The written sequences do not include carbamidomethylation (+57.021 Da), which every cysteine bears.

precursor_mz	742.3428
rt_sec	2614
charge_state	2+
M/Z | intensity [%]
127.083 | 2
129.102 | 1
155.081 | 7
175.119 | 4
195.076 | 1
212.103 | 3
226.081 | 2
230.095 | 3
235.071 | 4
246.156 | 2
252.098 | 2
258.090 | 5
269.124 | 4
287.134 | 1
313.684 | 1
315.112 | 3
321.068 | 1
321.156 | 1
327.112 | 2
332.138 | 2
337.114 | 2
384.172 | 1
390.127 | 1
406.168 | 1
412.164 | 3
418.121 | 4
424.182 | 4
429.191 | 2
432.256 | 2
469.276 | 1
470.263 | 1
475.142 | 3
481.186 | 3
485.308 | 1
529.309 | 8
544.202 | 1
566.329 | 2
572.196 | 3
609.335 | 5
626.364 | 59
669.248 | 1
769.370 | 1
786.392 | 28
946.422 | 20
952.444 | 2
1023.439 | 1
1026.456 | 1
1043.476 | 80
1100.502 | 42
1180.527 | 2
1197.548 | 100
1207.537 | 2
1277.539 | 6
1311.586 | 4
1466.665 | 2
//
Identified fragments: 155.081 -> b2-H2O; 175.119 -> y1; 212.103 -> internal-NP; 230.095 -> internal-PC-CO; 246.156 -> y2; 258.090 -> internal-PC; 269.124 -> b3-H2O; 287.134 -> b3; 315.112 -> internal-GPC; 321.068 -> internal-CC; 412.164 -> internal-PGPC; 418.121 -> internal-PCC; 424.182 -> b5-NH3; 432.256 -> y4; 475.142 -> internal-GPCC; 529.309 -> y5; 572.196 -> internal-PGPCC; 609.335 -> y6-NH3; 626.364 -> y6; 669.248 -> internal-PGPCCP; 769.370 -> y7-NH3; 786.392 -> y7; 946.422 -> y8; 1026.456 -> y9-NH3; 1043.476 -> y9; 1100.502 -> y10; 1180.527 -> y11-NH3; 1197.548 -> y11; 1311.586 -> y12
Call: ATNPGPCCPPSVAR
Conf.: 99%
Chemical formula: C60H98N20O20S2
Theoretical neutral mass: 1482.6708 Da
Share of listed intensity explained: 90%
Cleavages seen: 11 of 13
Residues the ladder does not order: A1-T2, S11-V12

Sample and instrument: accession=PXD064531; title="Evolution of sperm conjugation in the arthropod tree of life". Sample details: organism: Cuerna striata; material: spermatostyles (pooled from several males); extract: SDS-PAGE gel slice, in-gel tryptic digest; fraction: gel slice 4. Proteins were proteolysed with trypsin. Recorded on Orbitrap Fusion Lumos.